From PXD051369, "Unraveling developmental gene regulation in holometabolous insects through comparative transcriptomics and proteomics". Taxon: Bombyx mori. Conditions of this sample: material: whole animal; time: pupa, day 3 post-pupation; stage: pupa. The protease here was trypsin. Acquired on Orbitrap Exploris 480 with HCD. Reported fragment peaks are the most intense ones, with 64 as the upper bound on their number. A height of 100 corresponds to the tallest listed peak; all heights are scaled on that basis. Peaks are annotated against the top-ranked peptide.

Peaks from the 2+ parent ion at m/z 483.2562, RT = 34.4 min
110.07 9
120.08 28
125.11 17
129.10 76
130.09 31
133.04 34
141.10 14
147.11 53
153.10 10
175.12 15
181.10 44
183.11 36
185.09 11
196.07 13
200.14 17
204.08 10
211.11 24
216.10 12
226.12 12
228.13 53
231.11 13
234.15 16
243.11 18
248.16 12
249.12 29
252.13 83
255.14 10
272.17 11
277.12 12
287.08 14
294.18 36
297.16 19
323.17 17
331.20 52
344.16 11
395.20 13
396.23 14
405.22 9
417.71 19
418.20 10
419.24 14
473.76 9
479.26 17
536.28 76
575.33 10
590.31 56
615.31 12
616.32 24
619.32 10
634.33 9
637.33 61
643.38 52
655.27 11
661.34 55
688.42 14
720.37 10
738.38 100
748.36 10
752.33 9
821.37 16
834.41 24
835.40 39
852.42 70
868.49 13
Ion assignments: 120.08 imm(F); 129.10 y1-H2O; 130.09 y1-NH3; 147.11 y1; 200.14 a2; 211.11 b2-NH3; 216.10 NT internal; 228.13 b2; 243.11 GGQ internal; 294.18 y2; 344.16 TGGQ internal; 417.71 y8-H2O++; 418.20 y8-NH3++; 479.26 y4; 536.28 y5; 619.32 y6-H2O; 637.33 y6; 720.37 y7-H2O; 738.38 y7; 834.41 y8-H2O; 835.40 y8-NH3; 852.42 y8
Putative peptide: INTTGGQFK (secure)
Formula: C42H68N12O14
Theoretical neutral mass: 964.4978 Da
Precursor error: +0.1 ppm
Bonds covered: 7 of 8
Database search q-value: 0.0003
Organism: Bombyx mori
Neutral mass: 964.498 Da